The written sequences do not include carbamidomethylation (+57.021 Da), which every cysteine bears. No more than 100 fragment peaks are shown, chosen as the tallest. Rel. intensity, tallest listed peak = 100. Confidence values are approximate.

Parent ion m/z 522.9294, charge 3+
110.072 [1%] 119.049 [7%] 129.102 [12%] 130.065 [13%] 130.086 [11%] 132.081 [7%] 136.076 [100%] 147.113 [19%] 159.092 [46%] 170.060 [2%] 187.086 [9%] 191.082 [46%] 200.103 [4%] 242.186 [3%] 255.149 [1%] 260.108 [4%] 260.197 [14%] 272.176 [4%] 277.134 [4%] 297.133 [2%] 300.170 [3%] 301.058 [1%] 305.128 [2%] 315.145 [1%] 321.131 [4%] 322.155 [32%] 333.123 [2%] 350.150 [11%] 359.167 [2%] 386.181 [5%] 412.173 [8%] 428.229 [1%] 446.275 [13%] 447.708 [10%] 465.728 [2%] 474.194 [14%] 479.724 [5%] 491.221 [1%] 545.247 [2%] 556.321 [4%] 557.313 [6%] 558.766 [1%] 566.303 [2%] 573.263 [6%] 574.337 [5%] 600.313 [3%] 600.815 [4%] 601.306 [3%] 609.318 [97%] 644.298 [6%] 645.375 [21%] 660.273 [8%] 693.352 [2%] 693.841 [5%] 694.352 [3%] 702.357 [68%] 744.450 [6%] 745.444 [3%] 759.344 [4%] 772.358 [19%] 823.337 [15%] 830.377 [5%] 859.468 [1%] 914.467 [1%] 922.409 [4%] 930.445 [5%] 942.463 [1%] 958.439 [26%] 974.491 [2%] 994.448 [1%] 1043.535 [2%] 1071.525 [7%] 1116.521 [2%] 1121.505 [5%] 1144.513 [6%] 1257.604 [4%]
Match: YWSRDDVAQWLK
Assignment confidence: confident
Runners-up: none in contention
Mods: none
Molecular formula: C73H103N19O20
Monoisotopic mass: 1565.7627 Da
Bond coverage: 10 of 11
Annotation: 129.102 [y1-H2O+], 130.086 [y1-NH3+], 136.076 [imm(Y)], 147.113 [y1+], 159.092 [imm(W)], 200.103 [int(AQ)], 242.186 [y2-H2O+], 260.197 [y2+], 272.176 [int(WL-CO)], 300.170 [int(WL)], 315.145 [int(QW)], 322.155 [a2+], 350.150 [b2+], 359.167 [int(SRD)], 386.181 [int(AQW)], 412.173 [b6++], 428.229 [int(QWL)], 446.275 [y3+], 474.194 [int(SRDD)], 545.247 [int(WSRD)], 556.321 [y4-H2O+], 557.313 [y4-NH3+], 574.337 [y4+], 600.313 [y10-H2O++], 600.815 [y10-H2O++ iso1], 609.318 [y10++], 645.375 [y5+], 693.352 [y11-H2O++], 693.841 [y11-NH3++], 702.357 [y11++], 823.337 [b6+], 859.468 [y7+], 922.409 [b7+], 974.491 [y8+], 1121.505 [b9+]

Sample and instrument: The sample comes from Homo sapiens. Dissociation method: HCD.